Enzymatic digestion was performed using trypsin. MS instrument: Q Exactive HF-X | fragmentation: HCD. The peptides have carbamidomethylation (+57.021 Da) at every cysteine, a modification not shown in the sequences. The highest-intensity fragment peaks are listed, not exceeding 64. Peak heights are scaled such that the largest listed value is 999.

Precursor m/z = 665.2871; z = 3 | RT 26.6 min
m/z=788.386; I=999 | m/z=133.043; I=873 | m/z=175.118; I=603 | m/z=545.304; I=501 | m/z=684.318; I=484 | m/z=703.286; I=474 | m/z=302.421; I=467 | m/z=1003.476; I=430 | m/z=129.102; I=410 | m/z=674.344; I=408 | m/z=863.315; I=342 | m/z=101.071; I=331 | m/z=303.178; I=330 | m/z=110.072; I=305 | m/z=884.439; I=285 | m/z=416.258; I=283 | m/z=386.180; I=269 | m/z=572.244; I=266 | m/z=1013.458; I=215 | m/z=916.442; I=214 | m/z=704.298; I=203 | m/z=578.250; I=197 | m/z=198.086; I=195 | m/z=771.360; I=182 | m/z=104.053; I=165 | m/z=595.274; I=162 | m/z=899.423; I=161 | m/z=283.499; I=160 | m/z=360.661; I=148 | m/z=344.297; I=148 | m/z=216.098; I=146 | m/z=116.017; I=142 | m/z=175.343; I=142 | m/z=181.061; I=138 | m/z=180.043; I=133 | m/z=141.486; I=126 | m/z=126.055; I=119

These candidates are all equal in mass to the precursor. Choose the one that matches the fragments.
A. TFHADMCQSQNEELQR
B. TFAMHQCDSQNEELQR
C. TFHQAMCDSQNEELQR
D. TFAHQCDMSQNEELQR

It's A: TFHADMCQSQNEELQR.

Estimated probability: 0.99
Peak labels:
101.07 immonium Q
104.05 immonium M
110.07 immonium H
133.04 immonium C(cam)
175.12 y1+
198.09 QS-H2O internal
216.10 QS internal
303.18 y2+
386.18 b3+
416.26 y3+
545.30 y4+
572.24 b5+
674.34 y5+
703.29 b6+
771.36 y6-NH3+
788.39 y6+
863.32 b7+
899.42 y7-NH3+
916.44 y7+
1003.48 y8+